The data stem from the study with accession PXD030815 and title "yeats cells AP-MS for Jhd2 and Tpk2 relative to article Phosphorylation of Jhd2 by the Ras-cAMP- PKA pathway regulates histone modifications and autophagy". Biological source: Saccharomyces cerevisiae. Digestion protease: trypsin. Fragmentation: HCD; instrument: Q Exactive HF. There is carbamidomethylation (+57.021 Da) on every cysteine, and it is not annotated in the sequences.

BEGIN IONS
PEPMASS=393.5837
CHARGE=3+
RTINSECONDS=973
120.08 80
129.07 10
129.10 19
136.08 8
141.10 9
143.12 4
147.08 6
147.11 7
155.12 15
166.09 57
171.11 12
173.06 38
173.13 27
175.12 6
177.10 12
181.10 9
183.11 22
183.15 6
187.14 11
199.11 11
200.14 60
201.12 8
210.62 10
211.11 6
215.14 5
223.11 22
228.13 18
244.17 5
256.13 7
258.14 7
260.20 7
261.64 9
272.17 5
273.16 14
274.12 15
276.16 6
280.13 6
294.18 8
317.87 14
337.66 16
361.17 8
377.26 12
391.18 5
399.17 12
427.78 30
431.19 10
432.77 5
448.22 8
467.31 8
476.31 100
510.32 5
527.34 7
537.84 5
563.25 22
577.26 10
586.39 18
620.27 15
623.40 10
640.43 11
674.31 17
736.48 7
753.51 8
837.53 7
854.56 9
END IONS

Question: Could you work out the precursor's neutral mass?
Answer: In daltons, 1177.729, from (m/z − 1.00728) × 3.

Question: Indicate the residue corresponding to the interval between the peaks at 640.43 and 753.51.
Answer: Observed 113.08, residue mass 113.08, matched to leucine or isoleucine (L/I).

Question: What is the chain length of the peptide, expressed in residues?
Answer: It contains 10 residues.

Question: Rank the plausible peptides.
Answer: NLPTIIVRPR
Reliability: firm

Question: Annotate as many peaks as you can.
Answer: y8^2 at 476.31, a2 at 200.14, y7^2 at 427.78, b2 at 228.13, y8^3 at 317.87, y6^2 at 377.26, y5 at 640.43, y5-NH3 at 623.40, y7 at 854.56, y6 at 753.51, y8-H2O^2 at 467.31, y6-NH3 at 736.48, y4 at 527.34, y7-NH3 at 837.53, y1 at 175.12, b2-NH3 at 211.11, y4-NH3 at 510.32, y2 at 272.17